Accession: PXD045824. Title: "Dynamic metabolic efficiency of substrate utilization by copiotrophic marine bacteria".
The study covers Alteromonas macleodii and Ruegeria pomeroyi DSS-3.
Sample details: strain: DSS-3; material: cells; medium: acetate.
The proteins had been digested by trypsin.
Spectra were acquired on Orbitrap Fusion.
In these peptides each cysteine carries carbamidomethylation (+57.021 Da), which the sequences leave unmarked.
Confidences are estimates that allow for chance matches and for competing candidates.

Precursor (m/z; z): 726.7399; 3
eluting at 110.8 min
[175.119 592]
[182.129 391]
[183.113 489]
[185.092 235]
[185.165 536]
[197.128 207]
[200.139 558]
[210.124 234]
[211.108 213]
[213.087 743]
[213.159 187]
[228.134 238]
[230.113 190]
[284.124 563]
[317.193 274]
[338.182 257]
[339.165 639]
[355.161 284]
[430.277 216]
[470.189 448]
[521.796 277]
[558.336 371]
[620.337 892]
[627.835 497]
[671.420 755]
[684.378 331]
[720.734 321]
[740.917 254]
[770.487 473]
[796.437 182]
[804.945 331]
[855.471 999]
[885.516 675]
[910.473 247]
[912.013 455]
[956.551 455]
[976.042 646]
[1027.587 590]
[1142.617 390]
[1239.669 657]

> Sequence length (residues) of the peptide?
19 amino acid residues.

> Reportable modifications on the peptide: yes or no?
No modification to report.

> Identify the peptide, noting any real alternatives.
QVQITQILPDRPVLVMGDR (confident)

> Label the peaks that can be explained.
175.119 y1 +R | 521.796 y9(2+) | 627.835 y11(2+) +PD | 684.378 y12(2+) +L | 740.917 y13(2+) +I | 804.945 y14(2+) +Q | 855.471 y15(2+) +T | 912.013 y16(2+) +I | 976.042 y17(2+) +Q | 228.134 b2 +QV | 796.437 y14-17(2+) | 210.124 b2-18 | 211.108 b2-17 | 338.182 b3-18 | 339.165 b3-17 | 200.139 a2 | 720.734 precursor-18(3+) | 185.092 int PD-28 | 185.165 int VL-28 | 197.128 int PV | 213.087 int PD | 213.159 int VL | 230.113 int TQ

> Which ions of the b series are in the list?
b2.

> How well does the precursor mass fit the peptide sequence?
The mass error is -0.5 ppm, as the calculated m/z is 726.7403.